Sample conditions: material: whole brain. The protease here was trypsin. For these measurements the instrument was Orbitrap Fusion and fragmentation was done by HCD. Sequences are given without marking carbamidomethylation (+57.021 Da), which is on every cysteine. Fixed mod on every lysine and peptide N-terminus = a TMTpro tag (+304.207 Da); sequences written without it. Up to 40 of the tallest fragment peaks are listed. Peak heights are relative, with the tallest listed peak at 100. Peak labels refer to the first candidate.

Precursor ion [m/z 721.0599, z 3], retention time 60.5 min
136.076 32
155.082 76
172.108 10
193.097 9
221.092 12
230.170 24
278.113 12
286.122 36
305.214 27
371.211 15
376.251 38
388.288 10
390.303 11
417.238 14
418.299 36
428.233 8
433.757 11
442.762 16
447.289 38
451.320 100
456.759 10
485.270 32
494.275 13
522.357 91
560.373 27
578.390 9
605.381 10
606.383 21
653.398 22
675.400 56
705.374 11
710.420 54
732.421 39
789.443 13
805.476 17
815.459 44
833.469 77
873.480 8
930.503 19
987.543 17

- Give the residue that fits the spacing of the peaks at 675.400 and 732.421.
  Here the gap is 57.021, a match for glycine (G) with its residue mass of 57.021.

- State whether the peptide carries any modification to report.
  No.

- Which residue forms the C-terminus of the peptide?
  It is lysine (K).

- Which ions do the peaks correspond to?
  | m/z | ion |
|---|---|
| 451.320 | y1 |
| 522.357 | y2 |
| 833.469 | b6 |
| 155.082 | int(PG) |
| 675.400 | b4 |
| 710.420 | y4 |
| 815.459 | b6-H2O |
| 732.421 | b5 |
| 447.289 | b2 |
| 376.251 | b1 |
| 286.122 | int(PGM) |
| 136.076 | imm Y |
| 560.373 | b3 |
| 305.214 | whole tag |
| 653.398 | y3 |
| 930.503 | y6 |
| 805.476 | a6 |
| 987.543 | b8 |
| 221.092 | int(GY) |
| 278.113 | int(GYG) |
| 193.097 | int(GY-CO) |
| 873.480 | y5 |

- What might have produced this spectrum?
  - AALDGTPGMIGYGMAK, probability 0.99

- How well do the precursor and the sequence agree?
  From the calculated m/z, 721.0596, an error of +0.5 ppm follows.

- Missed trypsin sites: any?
  None.